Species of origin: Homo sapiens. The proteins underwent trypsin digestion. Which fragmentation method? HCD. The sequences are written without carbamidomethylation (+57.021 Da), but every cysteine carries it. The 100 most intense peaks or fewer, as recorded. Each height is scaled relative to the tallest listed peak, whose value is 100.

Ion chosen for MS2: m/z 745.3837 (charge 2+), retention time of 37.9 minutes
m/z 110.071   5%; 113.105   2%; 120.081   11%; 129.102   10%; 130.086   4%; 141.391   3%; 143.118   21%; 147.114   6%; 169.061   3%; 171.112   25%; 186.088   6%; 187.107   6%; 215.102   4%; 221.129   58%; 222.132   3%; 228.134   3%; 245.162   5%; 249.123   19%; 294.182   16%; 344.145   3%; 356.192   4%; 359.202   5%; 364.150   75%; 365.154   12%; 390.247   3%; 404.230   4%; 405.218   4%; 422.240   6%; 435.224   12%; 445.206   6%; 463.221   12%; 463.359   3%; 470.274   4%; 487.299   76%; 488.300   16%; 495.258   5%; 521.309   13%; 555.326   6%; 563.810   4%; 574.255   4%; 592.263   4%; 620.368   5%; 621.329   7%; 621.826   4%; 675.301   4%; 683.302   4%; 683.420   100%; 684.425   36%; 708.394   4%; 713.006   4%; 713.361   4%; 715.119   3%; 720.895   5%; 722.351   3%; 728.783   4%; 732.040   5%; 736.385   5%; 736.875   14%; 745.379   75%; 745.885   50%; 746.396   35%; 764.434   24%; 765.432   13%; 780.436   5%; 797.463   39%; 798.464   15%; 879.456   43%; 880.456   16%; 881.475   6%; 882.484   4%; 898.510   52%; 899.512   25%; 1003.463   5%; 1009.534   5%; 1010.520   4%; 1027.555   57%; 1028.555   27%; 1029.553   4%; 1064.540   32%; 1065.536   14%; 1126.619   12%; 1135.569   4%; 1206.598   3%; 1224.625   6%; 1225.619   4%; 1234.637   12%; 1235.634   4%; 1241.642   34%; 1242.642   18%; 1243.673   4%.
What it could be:
#1 TFDVETNPVPSRK (99%)
Elemental formula: C65H104N18O22
Precursor error: -3.0 ppm
Taxon: Homo sapiens
Explained peaks: 120.081 -> imm(F); 129.102 -> y1-H2O; 130.086 -> y1-NH3; 147.114 -> y1; 187.107 -> int. DV-CO; 215.102 -> int. DV; 221.129 -> a2; 222.132 -> a2 13C; 249.123 -> b2; 294.182 -> int. PVP; 344.145 -> int. DVE; 364.150 -> b3; 365.154 -> b3 13C; 390.247 -> y3; 435.224 -> a4; 445.206 -> b4-H2O; 463.221 -> b4; 470.274 -> y4-NH3; 487.299 -> y4; 488.300 -> y4 13C; 563.810 -> y10++; 574.255 -> b5-H2O; 592.263 -> b5; 621.329 -> y11++; 621.826 -> y11++ 13C; 675.301 -> b6-H2O; 683.420 -> y6; 684.425 -> y6 13C; 736.385 -> p-H2O++; 736.875 -> p-NH3++; 780.436 -> y7-NH3; 797.463 -> y7; 798.464 -> y7 13C; 881.475 -> y8-NH3; 882.484 -> y8-NH3 13C; 898.510 -> y8; 899.512 -> y8 13C; 1003.463 -> b9; 1009.534 -> y9-H2O; 1010.520 -> y9-NH3; 1027.555 -> y9; 1028.555 -> y9 13C; 1029.553 -> y9 13C2; 1126.619 -> y10; 1224.625 -> y11-NH3; 1225.619 -> y11-NH3 13C; 1241.642 -> y11; 1242.642 -> y11 13C